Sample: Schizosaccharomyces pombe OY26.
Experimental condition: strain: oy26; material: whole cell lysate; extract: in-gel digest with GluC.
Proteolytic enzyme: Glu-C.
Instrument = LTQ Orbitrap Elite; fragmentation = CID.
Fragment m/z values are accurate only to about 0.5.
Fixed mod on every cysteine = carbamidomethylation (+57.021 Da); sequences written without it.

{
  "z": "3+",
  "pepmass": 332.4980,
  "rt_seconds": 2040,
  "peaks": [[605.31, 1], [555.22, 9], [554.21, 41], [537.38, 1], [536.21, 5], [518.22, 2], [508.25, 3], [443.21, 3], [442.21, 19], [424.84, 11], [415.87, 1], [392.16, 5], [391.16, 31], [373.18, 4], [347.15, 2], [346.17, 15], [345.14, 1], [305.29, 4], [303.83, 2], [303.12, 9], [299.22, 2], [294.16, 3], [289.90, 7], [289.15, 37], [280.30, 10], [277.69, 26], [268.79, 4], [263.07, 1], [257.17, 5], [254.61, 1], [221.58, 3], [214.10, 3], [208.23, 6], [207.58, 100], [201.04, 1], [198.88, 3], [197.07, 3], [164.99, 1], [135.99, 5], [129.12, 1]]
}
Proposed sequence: GRDIYKDE [99%]
Modified residues: none
Calculated monoisotopic mass: 994.4720 Da
Error: +0.2 ppm
Cleavages seen: 4 of 7
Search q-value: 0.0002
Observed mass: 994.472 Da
Residues the ladder does not order: G1-R2, D3-I4, K6-D7
Annotated peaks: 135.99: Imm-Y, 197.07: b2-NH3, 214.10: b2, 221.58: b4++, 277.69: y4++, 303.12: b5++, 373.18: y3-H2O, 391.16: y3, 392.16: y3 isotope, 424.84: b7++, 442.21: b4, 443.21: b4 isotope, 536.21: y4-H2O, 537.38: y4-H2O isotope, 554.21: y4, 555.22: y4 isotope, 605.31: b5